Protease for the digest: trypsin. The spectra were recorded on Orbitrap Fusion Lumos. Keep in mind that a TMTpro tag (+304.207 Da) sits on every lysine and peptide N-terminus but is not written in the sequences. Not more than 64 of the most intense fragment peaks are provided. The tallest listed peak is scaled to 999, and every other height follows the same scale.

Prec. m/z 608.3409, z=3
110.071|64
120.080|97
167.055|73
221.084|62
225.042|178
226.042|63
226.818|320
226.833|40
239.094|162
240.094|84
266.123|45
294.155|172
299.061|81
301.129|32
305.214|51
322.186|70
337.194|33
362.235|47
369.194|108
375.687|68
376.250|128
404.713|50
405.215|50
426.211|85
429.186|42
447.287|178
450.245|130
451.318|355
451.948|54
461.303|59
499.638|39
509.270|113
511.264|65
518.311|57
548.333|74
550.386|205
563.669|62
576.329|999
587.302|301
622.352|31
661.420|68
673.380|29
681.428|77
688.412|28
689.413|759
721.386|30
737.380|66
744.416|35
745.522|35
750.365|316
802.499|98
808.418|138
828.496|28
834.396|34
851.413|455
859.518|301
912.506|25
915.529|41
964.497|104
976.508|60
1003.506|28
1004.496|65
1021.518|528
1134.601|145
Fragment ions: y2+ = 322.186, y3+ = 450.245, y4+ = 587.302, y4++ = 294.155, y5+ = 750.365, y5++ = 375.687, y6+ = 851.413, y6++ = 426.211, y7+ = 964.497, y8+ = 1021.518, y8++ = 511.264, y9+ = 1134.601, b1+ = 376.250, b2+ = 447.287, b3+ = 576.329, b4+ = 689.413, b5+ = 802.499, b6+ = 859.518, y8-H2O+ = 1003.506, y8-NH3+ = 1004.496, a3+ = 548.333, a4+ = 661.420, HQ internal = 266.123, YH internal = 301.129, YHQ internal = 429.186, H immonium = 110.071, F immonium = 120.080, intact tag = 305.214
ID: AAELLGLTYHQFR - firm, 99%
Molecular formula: C78[13C]7H132N20[15N]2O22 | Theoretical neutral mass: 1822.0062 Da | Bonds covered: 11 of 12